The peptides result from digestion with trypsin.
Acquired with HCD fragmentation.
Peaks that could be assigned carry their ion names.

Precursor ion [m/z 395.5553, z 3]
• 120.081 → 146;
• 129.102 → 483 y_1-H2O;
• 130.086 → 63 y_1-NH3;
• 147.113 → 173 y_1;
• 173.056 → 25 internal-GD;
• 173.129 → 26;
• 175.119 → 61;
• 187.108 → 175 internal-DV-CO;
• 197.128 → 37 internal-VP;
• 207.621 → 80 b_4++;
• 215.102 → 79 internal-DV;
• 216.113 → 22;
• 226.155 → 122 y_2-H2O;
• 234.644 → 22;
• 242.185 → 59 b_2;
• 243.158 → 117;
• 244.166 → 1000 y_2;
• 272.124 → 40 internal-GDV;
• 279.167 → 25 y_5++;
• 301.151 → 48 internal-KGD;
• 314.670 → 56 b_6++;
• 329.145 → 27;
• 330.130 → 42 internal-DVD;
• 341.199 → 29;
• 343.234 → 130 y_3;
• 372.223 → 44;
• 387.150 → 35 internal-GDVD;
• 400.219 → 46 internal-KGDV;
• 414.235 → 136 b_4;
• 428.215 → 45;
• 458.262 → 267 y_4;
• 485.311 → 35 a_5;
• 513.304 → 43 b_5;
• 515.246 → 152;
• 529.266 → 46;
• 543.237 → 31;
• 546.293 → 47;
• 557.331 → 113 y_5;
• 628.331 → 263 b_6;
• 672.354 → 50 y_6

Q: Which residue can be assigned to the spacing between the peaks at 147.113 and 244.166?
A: Between the peaks lies a gap of 97.053, matching proline (P), for which the residue mass is 97.053.

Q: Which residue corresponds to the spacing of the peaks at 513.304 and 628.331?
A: The gap is 115.027, which matches aspartate (D), residue mass 115.027.

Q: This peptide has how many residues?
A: Residue count: 11.

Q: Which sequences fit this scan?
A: IKGDVDVDVPK, probability 99%

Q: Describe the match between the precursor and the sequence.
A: The calculated m/z comes out at 395.5556, for an error of -0.7 ppm.

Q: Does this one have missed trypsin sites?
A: 1, after K2.

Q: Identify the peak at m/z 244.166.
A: You are looking at y_2 at m/z 244.166, which corresponds to the last 2 residues (PK), charge 1+.